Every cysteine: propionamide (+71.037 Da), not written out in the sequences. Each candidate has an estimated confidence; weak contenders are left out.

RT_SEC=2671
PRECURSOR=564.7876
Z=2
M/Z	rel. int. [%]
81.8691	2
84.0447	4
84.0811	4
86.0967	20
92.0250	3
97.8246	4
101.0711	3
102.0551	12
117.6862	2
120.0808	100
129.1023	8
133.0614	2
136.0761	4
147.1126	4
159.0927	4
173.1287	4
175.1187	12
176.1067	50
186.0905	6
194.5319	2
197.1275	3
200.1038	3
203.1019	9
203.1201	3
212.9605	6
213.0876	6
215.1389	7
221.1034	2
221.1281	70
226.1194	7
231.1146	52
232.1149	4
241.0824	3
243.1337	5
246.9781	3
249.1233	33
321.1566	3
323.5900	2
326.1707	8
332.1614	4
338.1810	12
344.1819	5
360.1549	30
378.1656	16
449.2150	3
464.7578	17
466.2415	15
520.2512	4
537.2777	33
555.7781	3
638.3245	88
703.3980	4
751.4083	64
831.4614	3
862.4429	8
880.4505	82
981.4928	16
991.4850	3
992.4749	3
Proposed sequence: FTELTAQYR
How sure: 0.99
Precursor error: -0.4 ppm | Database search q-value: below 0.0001 | Protein's organism: Bos taurus | Order taken from the database: none
Fragment matches:
175.12 y1
338.18 y2
466.24 y3
537.28 y4
638.32 y5
751.41 y6
880.45 y7
981.49 y8
249.12 b2
378.17 b3
321.16 y2-NH3
449.22 y3-NH3
520.25 y4-NH3
862.44 y7-H2O
231.11 b2-H2O
360.15 b3-H2O
221.13 a2
555.78 prec-H2O++
197.13 int(LT-H2O)
200.10 int(AQ)
215.14 int(LT)
243.13 int(EL)
326.17 int(TEL-H2O)
344.18 int(TEL)
84.04 imm E-H2O
86.10 imm L/I
101.07 imm Q
102.06 imm E
120.08 imm F
136.08 imm Y

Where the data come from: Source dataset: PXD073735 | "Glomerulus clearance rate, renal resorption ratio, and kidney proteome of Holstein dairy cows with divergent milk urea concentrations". The specimen is from Bos taurus. Recorded for this sample: strain: German Holstein; material: kidney cortex and medulla; medium: total mixed ration, 15% crude protein. The proteins had been digested by trypsin. The mass spectrometer was Q Exactive HF.